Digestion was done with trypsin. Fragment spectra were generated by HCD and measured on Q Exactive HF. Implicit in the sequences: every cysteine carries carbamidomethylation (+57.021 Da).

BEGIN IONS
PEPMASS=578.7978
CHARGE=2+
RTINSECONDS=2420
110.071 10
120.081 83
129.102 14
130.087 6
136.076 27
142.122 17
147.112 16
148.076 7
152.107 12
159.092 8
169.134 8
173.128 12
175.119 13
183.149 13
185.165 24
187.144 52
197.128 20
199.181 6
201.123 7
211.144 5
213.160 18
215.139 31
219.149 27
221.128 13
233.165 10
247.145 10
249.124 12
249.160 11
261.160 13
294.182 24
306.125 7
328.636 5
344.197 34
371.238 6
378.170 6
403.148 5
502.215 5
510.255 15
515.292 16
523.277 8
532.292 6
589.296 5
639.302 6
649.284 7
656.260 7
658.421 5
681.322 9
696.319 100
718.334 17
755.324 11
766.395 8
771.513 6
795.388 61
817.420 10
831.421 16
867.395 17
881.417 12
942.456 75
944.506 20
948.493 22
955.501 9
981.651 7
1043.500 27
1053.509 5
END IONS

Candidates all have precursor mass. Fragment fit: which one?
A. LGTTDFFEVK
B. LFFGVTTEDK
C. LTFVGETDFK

Option C: LTFVGETDFK. Matched b and y fragment ions: 2 for A, 3 for B and 9 for C.

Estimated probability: 0.99
Explained peaks: 696.319: y6, 120.081: Imm-F, 942.456: y8, 795.388: y7, 187.144: a2, 344.197: b3-H2O, 215.139: b2, 219.149: internal-FV-CO, 1043.500: y9, 294.182: y2, 197.128: b2-H2O, 147.112: y1, 510.255: y4, 129.102: y1-H2O, 221.128: internal-TF-CO, 249.124: internal-TF, 247.145: internal-FV, 639.302: y5, 130.087: y1-NH3, 403.148: internal-GETD